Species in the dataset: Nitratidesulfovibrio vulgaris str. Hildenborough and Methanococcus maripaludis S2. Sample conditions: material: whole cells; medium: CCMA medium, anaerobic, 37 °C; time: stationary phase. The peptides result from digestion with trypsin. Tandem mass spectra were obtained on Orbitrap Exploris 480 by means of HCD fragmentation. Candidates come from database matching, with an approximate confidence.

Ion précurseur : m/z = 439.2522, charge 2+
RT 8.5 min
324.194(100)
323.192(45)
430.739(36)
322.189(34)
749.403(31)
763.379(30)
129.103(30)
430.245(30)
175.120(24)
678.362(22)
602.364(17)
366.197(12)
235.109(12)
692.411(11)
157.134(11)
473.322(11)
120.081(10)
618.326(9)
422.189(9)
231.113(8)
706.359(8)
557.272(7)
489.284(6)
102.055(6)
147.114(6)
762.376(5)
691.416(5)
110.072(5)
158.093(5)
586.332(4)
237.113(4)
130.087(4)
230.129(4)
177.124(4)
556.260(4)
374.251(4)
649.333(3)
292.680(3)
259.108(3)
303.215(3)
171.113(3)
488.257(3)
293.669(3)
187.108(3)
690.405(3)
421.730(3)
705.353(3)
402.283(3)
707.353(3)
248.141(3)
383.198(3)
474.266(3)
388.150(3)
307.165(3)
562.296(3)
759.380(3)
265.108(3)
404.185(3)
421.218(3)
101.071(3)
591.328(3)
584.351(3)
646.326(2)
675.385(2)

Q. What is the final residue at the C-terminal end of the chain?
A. Residue: lysine (K).

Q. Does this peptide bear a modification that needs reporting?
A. Modifications to report: none.

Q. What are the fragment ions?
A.
y1 147.114
y2 303.215
y3 402.283
y4 473.322
y5 602.364
b6++ 366.197
y1-H2O 129.103
y1-NH3 130.087
y5-H2O 584.351
y5-H2O++ 292.680
b2-NH3 259.108
b3-NH3 388.150
b5-H2O 557.272
a1 101.071
a2 248.141
p-H2O++ 430.245
p-NH3++ 430.739
E immonium 102.055
F immonium 120.081

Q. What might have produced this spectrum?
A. QFEAVRK
Reliability: fairly confident
Alternatives: KASTLMAR - doubtful
Different peptides fit this precursor.

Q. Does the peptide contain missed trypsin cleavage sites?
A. Missed sites: 1, after R6.

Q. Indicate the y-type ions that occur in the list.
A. y1, y2, y3, y4 and y5.

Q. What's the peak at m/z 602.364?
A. At m/z 602.364 the ion is y5, which denotes the last 5 residues (EAVRK), charge 1+.

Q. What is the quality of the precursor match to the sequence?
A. That is an error of +9.2 ppm, since the calculated m/z is 439.2482.